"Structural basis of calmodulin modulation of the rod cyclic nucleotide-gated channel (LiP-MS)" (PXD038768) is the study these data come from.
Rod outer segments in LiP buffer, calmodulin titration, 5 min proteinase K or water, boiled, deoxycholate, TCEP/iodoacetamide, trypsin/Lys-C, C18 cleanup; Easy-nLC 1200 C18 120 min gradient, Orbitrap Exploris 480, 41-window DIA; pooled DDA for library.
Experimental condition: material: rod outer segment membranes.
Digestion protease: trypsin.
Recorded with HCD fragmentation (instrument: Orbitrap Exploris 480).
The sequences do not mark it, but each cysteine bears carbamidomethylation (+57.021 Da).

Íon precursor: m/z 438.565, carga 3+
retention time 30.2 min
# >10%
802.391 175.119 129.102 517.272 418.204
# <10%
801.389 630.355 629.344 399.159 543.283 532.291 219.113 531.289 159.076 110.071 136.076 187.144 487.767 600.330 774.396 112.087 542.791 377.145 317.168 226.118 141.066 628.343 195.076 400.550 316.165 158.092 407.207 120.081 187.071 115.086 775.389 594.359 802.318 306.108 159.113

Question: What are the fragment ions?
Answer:
175.119 y_1+
517.272 y_4+
418.204 y_3+
630.355 y_5+
543.283 y_9-NH3++
487.767 y_8++
112.087 immonium R-NH3
542.791 y_9-H2O++
195.076 b_2-NH3+
400.550 y_10+++
158.092 y_1-NH3+

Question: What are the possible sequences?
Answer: NPQTDKLVNER
Estimated confidence: very high, 99%